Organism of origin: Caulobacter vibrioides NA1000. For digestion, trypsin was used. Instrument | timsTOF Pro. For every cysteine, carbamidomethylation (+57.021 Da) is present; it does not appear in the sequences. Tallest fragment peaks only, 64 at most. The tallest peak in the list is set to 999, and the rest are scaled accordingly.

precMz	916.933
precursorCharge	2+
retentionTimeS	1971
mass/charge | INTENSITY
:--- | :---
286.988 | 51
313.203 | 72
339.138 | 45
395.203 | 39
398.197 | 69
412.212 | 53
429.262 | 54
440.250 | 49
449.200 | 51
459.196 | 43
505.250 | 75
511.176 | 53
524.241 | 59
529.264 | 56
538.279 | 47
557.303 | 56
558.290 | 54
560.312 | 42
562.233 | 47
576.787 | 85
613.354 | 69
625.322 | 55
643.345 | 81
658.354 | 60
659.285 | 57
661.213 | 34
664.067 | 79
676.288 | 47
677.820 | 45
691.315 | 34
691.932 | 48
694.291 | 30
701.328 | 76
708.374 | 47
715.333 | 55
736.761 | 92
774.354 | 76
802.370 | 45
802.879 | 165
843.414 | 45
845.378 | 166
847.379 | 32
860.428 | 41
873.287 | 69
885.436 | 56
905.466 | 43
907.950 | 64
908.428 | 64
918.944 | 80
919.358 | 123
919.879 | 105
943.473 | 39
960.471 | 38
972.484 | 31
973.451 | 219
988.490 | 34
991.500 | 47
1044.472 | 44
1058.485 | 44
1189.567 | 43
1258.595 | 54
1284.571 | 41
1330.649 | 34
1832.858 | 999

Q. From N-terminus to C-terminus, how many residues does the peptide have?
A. Residues: 17.

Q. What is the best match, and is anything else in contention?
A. VEGAM[+15.9949]TALAQSSFEGYR, probability 99%

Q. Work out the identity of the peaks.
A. y3 = 395.203 | y4 = 524.241 | b7 = 676.288 | y14(2+) = 774.354 | y15(2+) = 802.879 | y7 = 845.378 | b9 = 860.428 | precursor-NH3(2+) = 908.428 | y8 = 973.451 | b10 = 988.490 | y9 = 1044.472 | b11-NH3 = 1058.485 | precursor = 1832.858